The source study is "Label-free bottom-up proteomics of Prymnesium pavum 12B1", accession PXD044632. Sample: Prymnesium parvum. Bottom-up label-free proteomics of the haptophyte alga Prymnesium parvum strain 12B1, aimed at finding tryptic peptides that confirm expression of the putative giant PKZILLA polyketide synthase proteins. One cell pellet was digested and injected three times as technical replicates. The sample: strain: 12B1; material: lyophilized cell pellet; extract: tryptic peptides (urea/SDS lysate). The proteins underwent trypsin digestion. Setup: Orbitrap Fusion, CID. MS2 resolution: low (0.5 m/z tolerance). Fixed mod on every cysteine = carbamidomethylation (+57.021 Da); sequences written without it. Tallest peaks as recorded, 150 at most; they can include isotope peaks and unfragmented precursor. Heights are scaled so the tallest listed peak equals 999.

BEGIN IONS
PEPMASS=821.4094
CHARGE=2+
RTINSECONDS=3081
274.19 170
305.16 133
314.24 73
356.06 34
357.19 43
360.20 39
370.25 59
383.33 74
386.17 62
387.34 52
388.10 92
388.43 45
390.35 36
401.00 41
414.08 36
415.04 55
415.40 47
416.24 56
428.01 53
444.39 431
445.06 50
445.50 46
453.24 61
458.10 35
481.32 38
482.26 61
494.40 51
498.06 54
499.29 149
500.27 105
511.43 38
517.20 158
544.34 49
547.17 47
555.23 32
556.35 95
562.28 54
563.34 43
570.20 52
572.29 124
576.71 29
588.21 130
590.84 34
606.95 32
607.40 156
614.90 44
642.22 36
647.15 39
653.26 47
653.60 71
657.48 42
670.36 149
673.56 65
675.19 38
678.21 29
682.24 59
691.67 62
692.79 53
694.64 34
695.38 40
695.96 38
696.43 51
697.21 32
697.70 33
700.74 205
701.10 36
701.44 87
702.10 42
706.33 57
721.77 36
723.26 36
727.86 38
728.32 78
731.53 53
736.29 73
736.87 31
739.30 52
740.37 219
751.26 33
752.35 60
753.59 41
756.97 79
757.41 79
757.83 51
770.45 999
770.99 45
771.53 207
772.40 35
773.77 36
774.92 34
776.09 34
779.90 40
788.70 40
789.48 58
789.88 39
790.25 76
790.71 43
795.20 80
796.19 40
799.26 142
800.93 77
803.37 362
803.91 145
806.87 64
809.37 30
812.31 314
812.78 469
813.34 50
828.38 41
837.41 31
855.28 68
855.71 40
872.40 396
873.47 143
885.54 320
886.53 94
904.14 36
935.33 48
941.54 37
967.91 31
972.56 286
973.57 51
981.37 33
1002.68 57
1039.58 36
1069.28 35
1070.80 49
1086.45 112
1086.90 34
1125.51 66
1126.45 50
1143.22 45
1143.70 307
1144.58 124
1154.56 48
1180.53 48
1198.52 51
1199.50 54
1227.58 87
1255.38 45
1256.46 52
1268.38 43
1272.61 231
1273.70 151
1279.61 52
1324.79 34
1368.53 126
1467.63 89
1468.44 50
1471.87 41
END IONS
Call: VAAQEGNSDPTQGLVR
Reliability: 0.99
Modified residues: none
Cleavages seen: 11 of 15
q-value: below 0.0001
Source protein: SecA DEAD-like N-terminal domain-containing protein (AB1Y20_019155, A0AB34JQW5)
Residues: 114-129
Order not shown by the fragments: V1-A3, P10-Q12
Marked peaks:
| m/z | ion |
|---|---|
| 274.19 | y2+ |
| 387.34 | y3+ |
| 444.39 | y4+ |
| 770.45 | y7+ |
| 885.54 | y8+ |
| 972.56 | y9+ |
| 1086.45 | y10+ |
| 1143.70 | y11+ |
| 1272.61 | y12+ |
| 700.74 | y13++ |
| 499.29 | b5+ |
| 556.35 | b6+ |
| 670.36 | b7+ |
| 757.41 | b8+ |
| 872.40 | b9+ |
| 1198.52 | b12+ |
| 1467.63 | b15+ |
| 481.32 | b5-H2O+ |
| 482.26 | b5-NH3+ |
| 653.26 | b7-NH3+ |
| 740.37 | b8-NH3+ |
| 1180.53 | b12-H2O+ |
| 1227.58 | a13+ |
| 572.29 | y5+ or y11++ |
| 812.78 | parent-H2O++ |
| 873.47 | b9+ M+1 |
| 886.53 | y8+ M+1 |
| 973.57 | y9+ M+1 |
| 1144.58 | y11+ M+1 |
| 1273.70 | y12+ M+1 |
| 1468.44 | b15+ M+1 |